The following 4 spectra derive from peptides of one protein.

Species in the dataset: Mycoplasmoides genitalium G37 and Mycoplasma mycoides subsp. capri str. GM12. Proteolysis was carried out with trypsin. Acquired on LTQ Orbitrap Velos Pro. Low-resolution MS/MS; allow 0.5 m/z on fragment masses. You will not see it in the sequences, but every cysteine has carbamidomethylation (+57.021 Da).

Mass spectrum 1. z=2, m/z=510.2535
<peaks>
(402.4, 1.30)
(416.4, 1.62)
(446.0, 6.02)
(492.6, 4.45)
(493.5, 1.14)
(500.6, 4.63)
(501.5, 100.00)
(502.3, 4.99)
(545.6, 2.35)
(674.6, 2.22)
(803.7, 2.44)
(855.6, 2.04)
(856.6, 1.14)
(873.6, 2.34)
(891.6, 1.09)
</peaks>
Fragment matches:
mz,ion
416.4,y3
446.0,y7^2
501.5,p-H2O^2
545.6,y4
674.6,y5
803.7,y6
855.6,b7-H2O
Sequence: ESEEELRK - confident, 99%

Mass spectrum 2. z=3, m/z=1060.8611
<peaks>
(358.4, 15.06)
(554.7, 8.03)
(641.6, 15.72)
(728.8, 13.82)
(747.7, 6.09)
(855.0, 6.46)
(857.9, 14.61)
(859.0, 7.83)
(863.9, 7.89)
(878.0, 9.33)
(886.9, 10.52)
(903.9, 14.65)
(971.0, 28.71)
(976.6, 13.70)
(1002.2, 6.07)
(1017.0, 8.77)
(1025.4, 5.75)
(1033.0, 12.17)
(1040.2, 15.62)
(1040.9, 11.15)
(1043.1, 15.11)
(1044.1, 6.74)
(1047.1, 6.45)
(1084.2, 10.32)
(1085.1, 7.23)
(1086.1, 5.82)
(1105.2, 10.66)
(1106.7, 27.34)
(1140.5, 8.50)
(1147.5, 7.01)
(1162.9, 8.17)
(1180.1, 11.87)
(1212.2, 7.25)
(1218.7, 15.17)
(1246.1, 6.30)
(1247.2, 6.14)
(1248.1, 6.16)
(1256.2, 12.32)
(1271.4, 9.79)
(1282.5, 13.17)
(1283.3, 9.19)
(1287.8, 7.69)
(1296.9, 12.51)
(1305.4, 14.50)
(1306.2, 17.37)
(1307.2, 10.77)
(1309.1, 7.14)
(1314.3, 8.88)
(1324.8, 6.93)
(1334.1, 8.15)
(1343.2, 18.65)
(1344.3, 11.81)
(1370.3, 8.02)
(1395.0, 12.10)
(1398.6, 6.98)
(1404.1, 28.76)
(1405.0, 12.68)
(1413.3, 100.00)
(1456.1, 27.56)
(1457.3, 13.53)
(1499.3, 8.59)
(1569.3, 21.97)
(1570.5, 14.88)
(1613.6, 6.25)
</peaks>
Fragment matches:
mz,ion
358.4,y3
554.7,y5
641.6,y6
728.8,y7
747.7,b6
857.9,y8
859.0,y8+i
863.9,y16^2
886.9,b8-NH3
903.9,b8
971.0,y9
1033.0,b9
1040.9,b18-H2O^2
1162.9,b20^2 or b10-NH3
1212.2,y11
1456.1,b12
1457.3,b12+i
1499.3,y14
1569.3,b13
Sequence: FEENVQGVEFYIINTDAQILESSPVPNK - confident, 99%

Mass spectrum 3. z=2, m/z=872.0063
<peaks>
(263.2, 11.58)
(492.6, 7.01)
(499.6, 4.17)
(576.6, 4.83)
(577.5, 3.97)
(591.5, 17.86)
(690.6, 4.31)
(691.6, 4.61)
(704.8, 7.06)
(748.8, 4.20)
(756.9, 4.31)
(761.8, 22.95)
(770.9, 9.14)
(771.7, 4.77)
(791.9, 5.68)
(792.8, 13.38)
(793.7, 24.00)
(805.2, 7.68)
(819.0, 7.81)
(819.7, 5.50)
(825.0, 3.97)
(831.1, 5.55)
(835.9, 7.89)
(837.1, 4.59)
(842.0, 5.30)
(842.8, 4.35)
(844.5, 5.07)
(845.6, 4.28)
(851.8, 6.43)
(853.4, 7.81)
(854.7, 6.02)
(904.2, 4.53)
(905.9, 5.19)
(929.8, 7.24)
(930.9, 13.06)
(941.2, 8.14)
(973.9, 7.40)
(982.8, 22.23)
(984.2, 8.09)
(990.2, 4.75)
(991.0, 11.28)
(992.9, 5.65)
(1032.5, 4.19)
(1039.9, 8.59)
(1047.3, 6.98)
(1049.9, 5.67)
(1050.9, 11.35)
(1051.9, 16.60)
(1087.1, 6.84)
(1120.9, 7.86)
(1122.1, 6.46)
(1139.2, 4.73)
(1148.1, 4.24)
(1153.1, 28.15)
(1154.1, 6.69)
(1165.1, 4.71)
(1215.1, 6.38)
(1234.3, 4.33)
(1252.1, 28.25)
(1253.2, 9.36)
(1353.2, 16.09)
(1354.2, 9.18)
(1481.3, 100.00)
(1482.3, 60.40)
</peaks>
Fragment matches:
mz,ion
263.2,y2
492.6,y4
591.5,y5
704.8,y6
761.8,y7
851.8,b9-H2O
973.9,y9
982.8,b10
1039.9,b11
1087.1,y10
1153.1,b12
1154.1,b12+i
1215.1,y12
1252.1,b13
1253.2,b13+i
1353.2,b14
1354.2,b14+i
1481.3,b15
1482.3,b15+i
Sequence: IAQESGALVIGIVTKPF - confident, 99%

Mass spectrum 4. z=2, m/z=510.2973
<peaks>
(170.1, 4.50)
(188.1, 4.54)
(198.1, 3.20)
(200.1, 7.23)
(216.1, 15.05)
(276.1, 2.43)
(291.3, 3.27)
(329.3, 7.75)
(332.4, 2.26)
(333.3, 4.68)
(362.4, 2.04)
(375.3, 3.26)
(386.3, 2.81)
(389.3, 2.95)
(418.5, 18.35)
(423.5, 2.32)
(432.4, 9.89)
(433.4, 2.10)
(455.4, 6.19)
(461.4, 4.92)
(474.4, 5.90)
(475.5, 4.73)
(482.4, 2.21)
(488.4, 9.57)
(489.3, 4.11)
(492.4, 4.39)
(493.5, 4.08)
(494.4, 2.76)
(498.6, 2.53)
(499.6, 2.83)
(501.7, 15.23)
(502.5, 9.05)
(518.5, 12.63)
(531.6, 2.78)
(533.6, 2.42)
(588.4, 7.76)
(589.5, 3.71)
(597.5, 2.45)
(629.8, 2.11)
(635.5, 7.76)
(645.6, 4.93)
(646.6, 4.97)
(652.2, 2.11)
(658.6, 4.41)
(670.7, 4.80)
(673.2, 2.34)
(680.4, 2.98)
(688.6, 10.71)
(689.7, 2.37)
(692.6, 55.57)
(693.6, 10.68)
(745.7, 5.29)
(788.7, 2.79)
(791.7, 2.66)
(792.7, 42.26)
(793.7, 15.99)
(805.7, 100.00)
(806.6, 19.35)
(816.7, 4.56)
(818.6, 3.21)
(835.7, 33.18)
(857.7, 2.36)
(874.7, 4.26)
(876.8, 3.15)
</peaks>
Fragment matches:
mz,ion
291.3,y3
332.4,b3
362.4,y4
389.3,b4
418.5,y9^2
461.4,y5
501.7,p-H2O^2
518.5,y6
658.6,b7
688.6,y8
689.7,y8+i
816.7,b9
818.6,y9-NH3
835.7,y9
Sequence: ALFGIGVASGK - confident, 99%

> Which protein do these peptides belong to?
Cell division protein FtsZ (ftsZ, A0AAE2EJT1, Mycoplasma mycoides).

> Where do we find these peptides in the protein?
FEENVQGVEFYIINTDAQILESSPVPNK (28-55), ESEEELRK (81-88), IAQESGALVIGIVTKPF (117-133), ALFGIGVASGK (220-230).

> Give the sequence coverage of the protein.
Of 386 residues, they cover 64 (17%).